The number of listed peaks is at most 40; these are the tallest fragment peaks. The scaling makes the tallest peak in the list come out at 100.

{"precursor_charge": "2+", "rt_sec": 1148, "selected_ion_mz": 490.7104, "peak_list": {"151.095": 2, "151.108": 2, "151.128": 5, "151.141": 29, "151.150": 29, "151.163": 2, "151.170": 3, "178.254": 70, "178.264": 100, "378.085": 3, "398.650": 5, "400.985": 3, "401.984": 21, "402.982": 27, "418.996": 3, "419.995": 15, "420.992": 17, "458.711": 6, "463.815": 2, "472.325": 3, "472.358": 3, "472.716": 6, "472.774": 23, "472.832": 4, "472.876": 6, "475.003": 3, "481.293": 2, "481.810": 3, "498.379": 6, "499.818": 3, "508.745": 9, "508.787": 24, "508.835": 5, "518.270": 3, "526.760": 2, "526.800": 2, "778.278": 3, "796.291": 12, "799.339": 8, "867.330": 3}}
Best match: LAM[Oxidation]EHGGSY (confidence 0.90)
Mods: oxidation on M3; Elemental formula: C41H61N11O15S; Theoretical neutral mass: 979.4069 Da; Precursor error: -0.7 ppm; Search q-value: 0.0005; Observed mass: 979.406 Da; Order taken from the database: M3-S8
Assigned peaks: 398.650 y7 2+, 458.711 precursor-CH4SO 2+, 778.278 y7-H2O, 796.291 y7, 799.339 b8, 867.330 y8

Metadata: Sample from Homo sapiens. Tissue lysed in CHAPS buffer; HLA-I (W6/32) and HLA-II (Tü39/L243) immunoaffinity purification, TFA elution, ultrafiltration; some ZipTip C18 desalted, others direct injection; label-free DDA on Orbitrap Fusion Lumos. Sample details: material: brain tumor tissue; clinical group: medulloblastoma; extract: HLA class I immunoprecipitation (W6/32). Undigested sample; no protease applied. Instrument = Orbitrap Fusion Lumos; fragmentation = CID.